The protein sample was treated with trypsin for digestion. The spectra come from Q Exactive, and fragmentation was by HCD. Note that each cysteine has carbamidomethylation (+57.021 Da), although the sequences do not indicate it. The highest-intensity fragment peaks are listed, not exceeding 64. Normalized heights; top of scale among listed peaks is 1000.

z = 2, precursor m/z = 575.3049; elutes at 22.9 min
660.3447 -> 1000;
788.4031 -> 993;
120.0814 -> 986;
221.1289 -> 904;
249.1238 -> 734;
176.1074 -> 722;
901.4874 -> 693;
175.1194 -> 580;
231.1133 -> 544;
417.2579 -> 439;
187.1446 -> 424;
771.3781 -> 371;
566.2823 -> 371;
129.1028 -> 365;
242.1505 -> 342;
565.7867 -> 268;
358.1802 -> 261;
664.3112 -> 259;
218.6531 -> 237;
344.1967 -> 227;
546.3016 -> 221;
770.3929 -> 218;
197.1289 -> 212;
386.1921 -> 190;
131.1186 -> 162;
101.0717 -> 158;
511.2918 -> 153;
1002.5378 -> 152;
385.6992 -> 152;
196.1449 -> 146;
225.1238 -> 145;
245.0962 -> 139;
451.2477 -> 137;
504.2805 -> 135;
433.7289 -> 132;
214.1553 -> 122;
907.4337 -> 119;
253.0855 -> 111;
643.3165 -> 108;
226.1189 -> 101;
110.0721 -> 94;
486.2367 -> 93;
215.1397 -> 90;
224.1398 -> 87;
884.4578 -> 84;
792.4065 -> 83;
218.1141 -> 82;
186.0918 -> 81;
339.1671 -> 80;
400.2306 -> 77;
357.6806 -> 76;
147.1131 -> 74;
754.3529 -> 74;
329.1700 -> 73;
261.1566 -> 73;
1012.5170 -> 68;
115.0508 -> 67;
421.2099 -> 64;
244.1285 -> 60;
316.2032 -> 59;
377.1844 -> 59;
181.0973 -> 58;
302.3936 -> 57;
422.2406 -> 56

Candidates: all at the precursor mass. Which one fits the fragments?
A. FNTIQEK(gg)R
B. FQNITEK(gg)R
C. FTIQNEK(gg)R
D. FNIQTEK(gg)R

C fits best.

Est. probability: 0.99
Peak labels:
y1+	175.1194
y2+	417.2579
y3+	546.3016
y4+	660.3447
y5+	788.4031
y6+	901.4874
y6++	451.2477
y7+	1002.5378
b2+	249.1238
y2-NH3+	400.2306
y4-NH3+	643.3165
y5-H2O+	770.3929
y5-NH3+	771.3781
y5-H2O++	385.6992
y5-NH3++	386.1921
y6-NH3+	884.4578
b2-H2O+	231.1133
b3-H2O+	344.1967
a2+	221.1289
internal-TI-CO	187.1446
internal-TI-H2O	197.1289
internal-IQ-CO	214.1553
internal-TI	215.1397
internal-IQ	242.1505
immonium Q	101.0717
immonium F	120.0814